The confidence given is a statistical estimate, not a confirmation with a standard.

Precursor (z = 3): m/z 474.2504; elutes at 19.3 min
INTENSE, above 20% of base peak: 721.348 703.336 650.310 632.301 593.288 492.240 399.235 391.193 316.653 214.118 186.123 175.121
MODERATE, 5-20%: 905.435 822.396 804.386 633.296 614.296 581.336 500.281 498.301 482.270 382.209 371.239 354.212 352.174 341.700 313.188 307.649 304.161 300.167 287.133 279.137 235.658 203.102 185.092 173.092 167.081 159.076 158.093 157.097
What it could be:
- GKNVVTTAGTTSER (high)
Modifications: none; Elemental formula: C57H101N19O23; Theoretical neutral mass: 1419.7318 Da; Mass error: -1.7 ppm; Cleavages seen: 12 of 13; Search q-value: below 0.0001; Species: Cupriavidus metallidurans; Residues whose order the peaks leave open: G1-K2
Marked peaks: y1 (175.12); y2 (304.16); y3 (391.19); y4 (492.24); y5 (593.29); y6 (650.31); y7 (721.35); y8 (822.40); b2 (186.12); b3 (300.17); b4 (399.24); b5 (498.30); y1-NH3 (158.09); y2-NH3 (287.13); y6-H2O (632.30); y6-H2O(2+) (316.65); y7-H2O (703.34); y7-H2O(2+) (352.17); y8-H2O (804.39); y9-H2O (905.44); b4-NH3 (382.21); b6-H2O (581.34); b7-H2O(2+) (341.70); a4 (371.24); internal GT (159.08); internal TA (173.09); internal TT-H2O (185.09); internal TT (203.10); internal NV (214.12); internal NVV (313.19)

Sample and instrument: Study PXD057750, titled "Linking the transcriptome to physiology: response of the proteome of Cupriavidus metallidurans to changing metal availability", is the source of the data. The analysed material came from Cupriavidus metallidurans CH34. The proteins underwent trypsin digestion. Which instrument and fragmentation? Orbitrap Exploris 480 and HCD.